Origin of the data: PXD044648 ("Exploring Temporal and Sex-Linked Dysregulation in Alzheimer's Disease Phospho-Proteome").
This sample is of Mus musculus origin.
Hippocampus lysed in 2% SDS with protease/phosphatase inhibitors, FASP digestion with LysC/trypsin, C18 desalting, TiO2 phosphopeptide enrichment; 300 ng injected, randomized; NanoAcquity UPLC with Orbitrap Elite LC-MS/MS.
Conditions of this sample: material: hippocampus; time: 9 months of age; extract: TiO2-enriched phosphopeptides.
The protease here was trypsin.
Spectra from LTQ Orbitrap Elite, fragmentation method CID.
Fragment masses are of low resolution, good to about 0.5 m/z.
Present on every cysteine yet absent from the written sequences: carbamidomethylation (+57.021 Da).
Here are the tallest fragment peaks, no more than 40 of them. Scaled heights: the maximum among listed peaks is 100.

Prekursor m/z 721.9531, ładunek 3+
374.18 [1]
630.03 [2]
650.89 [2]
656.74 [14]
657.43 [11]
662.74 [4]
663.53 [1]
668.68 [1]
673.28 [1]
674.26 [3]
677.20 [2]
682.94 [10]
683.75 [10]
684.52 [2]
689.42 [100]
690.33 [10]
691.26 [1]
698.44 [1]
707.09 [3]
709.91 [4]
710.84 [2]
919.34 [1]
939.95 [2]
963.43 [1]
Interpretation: THS(+79.97)REQSSQES(+79.97)GEETRR
Probability: 25%
Other possibilities: THS(+79.97)REQSS(+79.97)QESGEETRR 15%; THS(+79.97)REQS(+79.97)SQESGEETRR 10%; T(+79.97)HSREQSS(+79.97)QESGEETRR 10%
Marked peaks (first sequence):
674.26: b5-NH3
689.42: precursor-H3PO4^3+